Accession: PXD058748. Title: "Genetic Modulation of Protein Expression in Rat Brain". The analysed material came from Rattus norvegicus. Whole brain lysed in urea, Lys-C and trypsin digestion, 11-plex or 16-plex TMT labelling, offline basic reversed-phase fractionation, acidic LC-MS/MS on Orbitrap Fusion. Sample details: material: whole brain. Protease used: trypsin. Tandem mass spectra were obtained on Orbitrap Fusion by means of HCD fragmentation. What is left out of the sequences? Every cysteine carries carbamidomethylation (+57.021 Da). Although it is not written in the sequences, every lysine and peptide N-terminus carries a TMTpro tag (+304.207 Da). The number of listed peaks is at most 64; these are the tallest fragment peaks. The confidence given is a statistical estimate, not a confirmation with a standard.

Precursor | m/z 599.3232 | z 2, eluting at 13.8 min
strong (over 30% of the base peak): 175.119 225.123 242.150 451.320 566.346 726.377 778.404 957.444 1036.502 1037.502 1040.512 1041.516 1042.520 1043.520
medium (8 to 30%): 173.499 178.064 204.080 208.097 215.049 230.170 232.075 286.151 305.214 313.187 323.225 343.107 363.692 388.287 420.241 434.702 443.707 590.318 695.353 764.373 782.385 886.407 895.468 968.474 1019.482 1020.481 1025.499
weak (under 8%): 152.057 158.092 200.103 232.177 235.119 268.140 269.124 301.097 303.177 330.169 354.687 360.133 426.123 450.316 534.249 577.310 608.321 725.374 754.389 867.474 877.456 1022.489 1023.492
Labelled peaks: 175.119 -> y1, 303.177 -> y2, 778.404 -> y7, 420.241 -> b1, 608.321 -> b3, 695.353 -> b4, 782.385 -> b5, 895.468 -> b6, 158.092 -> y1-NH3, 286.151 -> y2-NH3, 764.373 -> b5-H2O, 877.456 -> b6-H2O, 754.389 -> a5, 867.474 -> a6, 305.214 -> tag ion
Sequence: DSTSSLQR - secure, 99%
Calculated monoisotopic mass: 1196.6322 Da
Precursor mass error: -0.3 ppm
Matched intensity: 20%
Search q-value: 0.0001
Protein's organism: Rattus norvegicus